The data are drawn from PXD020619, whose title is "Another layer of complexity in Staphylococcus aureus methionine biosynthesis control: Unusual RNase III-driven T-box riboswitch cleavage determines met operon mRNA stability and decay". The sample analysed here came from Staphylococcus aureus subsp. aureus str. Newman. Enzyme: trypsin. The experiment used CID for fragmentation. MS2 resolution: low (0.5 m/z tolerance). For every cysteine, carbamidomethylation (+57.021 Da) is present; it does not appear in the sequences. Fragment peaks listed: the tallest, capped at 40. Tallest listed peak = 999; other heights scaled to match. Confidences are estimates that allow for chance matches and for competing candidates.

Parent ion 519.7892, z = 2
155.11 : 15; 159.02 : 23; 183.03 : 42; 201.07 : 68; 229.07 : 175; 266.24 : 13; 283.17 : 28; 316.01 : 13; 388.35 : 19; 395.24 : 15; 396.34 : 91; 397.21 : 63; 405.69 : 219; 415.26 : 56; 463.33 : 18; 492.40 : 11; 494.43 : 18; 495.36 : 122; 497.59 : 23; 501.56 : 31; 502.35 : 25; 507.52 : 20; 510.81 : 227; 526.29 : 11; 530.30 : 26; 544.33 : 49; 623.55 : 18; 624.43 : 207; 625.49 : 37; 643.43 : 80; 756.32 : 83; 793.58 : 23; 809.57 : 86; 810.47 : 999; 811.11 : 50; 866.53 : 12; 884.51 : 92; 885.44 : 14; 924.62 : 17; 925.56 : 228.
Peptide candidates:
#1 IDWEVLQK[+8.0142] (firm)
Mods: a heavy SILAC label on K8; Chemical formula: C42[13C]6H75N9[15N]2O14; Bond coverage: 7 of 7; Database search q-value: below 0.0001; From protein: GMP synthase [glutamine-hydrolyzing] (guaA, A6QE71); Position in protein: 476-483; Species: Staphylococcus aureus; Observed mass: 1037.564 Da
Fragment matches: 283.17 (y2 +QK[+8.0142]), 396.34 (y3 +L), 495.36 (y4 +V), 624.43 (y5 +E), 810.47 (y6 +W), 405.69 (y6++), 925.56 (y7 +D), 229.07 (b2 +ID), 415.26 (b3 +W), 544.33 (b4 +E), 643.43 (b5 +V), 756.32 (b6 +L), 884.51 (b7 +Q), 793.58 (y6-NH3), 526.29 (b4-H2O), 866.53 (b7-H2O), 201.07 (a2), 510.81 (parent-H2O++), 159.02 (Imm-W), 885.44 (b7 isotope)